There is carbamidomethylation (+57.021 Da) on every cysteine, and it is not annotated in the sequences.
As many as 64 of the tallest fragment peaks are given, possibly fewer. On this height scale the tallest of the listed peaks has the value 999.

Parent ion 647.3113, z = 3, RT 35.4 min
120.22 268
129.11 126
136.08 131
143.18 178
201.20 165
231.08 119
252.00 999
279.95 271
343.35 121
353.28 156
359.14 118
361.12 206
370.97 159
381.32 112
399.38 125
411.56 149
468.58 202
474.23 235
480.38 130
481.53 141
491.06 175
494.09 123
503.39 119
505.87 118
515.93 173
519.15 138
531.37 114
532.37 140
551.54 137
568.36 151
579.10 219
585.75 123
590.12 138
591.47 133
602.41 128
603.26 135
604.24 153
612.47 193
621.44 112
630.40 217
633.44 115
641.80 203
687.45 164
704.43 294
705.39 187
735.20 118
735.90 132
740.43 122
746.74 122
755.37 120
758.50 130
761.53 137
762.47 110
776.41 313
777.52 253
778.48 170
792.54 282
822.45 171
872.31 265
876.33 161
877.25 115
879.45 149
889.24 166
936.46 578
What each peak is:
361.12 y3
503.39 y5
252.00 y5++
822.45 y8
879.45 y9
936.46 y10
758.50 b7
531.37 b10++
740.43 b7-H2O
120.22 imm F
Best hit: EKQSTAIFVGGGDM[Oxidation]AAGER, probable, 90%
Chemical formula: C80H130N24O30S
Calculated monoisotopic mass: 1938.9105 Da
Mass error: +0.8 ppm
Bond coverage: 6 of 18
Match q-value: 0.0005

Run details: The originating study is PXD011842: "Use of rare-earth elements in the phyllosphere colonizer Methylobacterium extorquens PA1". Derived from Methylorubrum extorquens PA1. Conditions of this sample: strain: PA1; material: bacterial cells. Digestion enzyme: trypsin. Fragmentation was carried out by HCD, with Orbitrap Fusion as the instrument. Expect fragment mass errors of up to 0.5 m/z.